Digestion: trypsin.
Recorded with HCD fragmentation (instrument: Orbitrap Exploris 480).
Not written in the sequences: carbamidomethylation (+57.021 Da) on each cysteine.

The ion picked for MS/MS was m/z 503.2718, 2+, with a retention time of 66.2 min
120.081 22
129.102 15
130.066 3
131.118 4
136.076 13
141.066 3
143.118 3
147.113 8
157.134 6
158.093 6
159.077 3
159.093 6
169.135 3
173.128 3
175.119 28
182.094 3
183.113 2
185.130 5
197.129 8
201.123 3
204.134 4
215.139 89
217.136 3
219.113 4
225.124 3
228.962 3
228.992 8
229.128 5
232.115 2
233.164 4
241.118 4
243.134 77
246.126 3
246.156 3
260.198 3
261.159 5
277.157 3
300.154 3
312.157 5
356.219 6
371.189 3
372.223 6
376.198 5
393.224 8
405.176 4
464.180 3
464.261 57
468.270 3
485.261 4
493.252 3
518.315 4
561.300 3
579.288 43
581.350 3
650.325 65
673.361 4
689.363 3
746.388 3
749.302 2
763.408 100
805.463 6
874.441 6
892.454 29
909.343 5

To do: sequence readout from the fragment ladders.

The 2+ precursor at m/z 503.2718 corresponds to a neutral mass of 1004.529 Da.

From a start of water plus a proton (19.018), the y ions read from the C-terminal end:
y1 175.119: +156.101 = R
y2 246.156: +71.037 = A
y3 393.224: +147.068 = F
y4 464.261: +71.037 = A
y5 579.288: +115.027 = D
y6 650.325: +71.037 = A
y7 763.408: +113.083 = L/I
y8 892.454: +129.046 = E
From the last y ion to the intact peptide (MH+): 113.08 = L/I

b series, read from the N-terminus, starting from a proton (1.007):
b2 243.134: +242.127 = perhaps E + L/I, or K + N (order unknown)
b3 356.219: +113.085 = L/I

Record: peptide LELADAFAR, matched; mass 1004.529 Da, calculated. Caveat: nothing in these steps tells L from I.

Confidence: 99%
Identified fragments:
ion	m/z
y1	175.119
y2	246.156
y3	393.224
y4	464.261
y5	579.288
y6	650.325
y7	763.408
y8	892.454
b2	243.134
b3	356.219
y1-NH3	158.093
y2-NH3	229.128
y3-NH3	376.198
y7-NH3	746.388
y8-H2O	874.441
b2-H2O	225.124
a2	215.139
internal LA-CO	157.134
internal LA	185.130
internal AF	219.113
internal LAD	300.154
internal ADAF	405.176
imm F	120.081